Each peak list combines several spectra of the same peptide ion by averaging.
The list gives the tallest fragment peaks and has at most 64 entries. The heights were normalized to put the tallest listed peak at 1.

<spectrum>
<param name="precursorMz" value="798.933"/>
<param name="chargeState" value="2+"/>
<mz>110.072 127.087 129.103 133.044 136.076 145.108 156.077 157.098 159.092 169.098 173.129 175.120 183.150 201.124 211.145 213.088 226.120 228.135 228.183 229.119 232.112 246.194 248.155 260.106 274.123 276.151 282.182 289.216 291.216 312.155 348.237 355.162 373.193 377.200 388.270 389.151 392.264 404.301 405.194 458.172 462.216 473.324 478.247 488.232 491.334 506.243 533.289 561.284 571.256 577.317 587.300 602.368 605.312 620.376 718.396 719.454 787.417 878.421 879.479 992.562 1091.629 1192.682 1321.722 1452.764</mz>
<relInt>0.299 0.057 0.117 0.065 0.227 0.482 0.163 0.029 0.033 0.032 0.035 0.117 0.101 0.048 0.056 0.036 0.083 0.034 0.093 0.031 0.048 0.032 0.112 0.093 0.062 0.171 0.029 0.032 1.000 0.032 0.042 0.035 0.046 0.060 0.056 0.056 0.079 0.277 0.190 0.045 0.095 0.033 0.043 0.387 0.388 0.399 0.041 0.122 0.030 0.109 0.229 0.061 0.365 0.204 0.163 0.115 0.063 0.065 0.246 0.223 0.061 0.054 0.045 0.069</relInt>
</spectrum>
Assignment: (+144.10)-METVIC(+57.02)VESIK(+144.10), probability 0.99
Elemental formula: C63[13C]6H121N15[15N]2O21S2; Share of listed intensity explained: 71%; Stretches of unproven order: none
Peaks accounted for: 133.044 imm C(cam) | 145.108 tag ion | 173.129 internal-TV-CO | 201.124 internal-TV | 229.119 internal-VE | 232.112 internal-C(+57.02)V-CO | 248.155 a(1) | 260.106 internal-C(+57.02)V | 274.123 internal-IC(+57.02) | 276.151 b(1) | 291.216 y(1) | 373.193 internal-VIC(+57.02) | 377.200 a(2) | 389.151 internal-C(+57.02)VE | 404.301 y(2) | 405.194 b(2) | 473.324 y(3)-H2O | 478.247 a(3) | 488.232 b(3)-H2O | 491.334 y(3) | 506.243 b(3) | 577.317 a(4) | 587.300 b(4)-H2O | 602.368 y(4)-H2O | 605.312 b(4) | 620.376 y(4) | 718.396 b(5) | 878.421 b(6) | 879.479 y(6) | 992.562 y(7) | 1091.629 y(8) | 1192.682 y(9) | 1321.722 y(10)

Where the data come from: Origin (species): Plasmodium falciparum. Fragmentation was carried out by HCD.